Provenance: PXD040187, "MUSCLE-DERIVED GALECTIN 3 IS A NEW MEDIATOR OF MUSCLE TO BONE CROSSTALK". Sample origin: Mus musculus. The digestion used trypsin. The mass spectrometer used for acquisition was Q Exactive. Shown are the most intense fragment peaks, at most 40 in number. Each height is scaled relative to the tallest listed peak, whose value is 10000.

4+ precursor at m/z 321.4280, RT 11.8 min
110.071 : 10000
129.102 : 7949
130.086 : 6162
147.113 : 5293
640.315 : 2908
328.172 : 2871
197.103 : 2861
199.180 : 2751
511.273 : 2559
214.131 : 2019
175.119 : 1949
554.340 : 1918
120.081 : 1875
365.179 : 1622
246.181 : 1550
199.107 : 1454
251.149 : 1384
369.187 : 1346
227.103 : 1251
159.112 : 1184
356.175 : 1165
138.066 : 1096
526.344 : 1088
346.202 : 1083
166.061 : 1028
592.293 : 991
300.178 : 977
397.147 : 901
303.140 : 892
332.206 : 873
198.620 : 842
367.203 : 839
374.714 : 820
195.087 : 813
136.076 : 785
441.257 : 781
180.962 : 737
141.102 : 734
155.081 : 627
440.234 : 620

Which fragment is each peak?
110.071: Imm-H
129.102: y1-H2O
130.086: y1-NH3
147.113: y1
328.172: b3
197.103: b2-NH3
214.131: b2
554.340: b5
365.179: y7^2+
246.181: y2
251.149: IH internal
356.175: y7-H2O^2+
526.344: a5
346.202: b6^2+
592.293: y6
300.178: a3
397.147: HGSD internal
374.714: b7^2+
195.087: HG internal
441.257: b4

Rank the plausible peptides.
GRNIIHGSDSVK
Confidence in the match: confident
Not ruled out: n/a

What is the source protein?
Nucleoside diphosphate kinase A (Nme1, P15532), residues 113 to 124.

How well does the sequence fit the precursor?
The theoretical m/z is 321.4270, which gives an error of +3.1 ppm.

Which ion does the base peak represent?
The annotation at m/z 110.071 is Imm-H, which stands for the immonium ion of histidine.

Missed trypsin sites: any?
Cleavage did not occur after R2; the total is 1.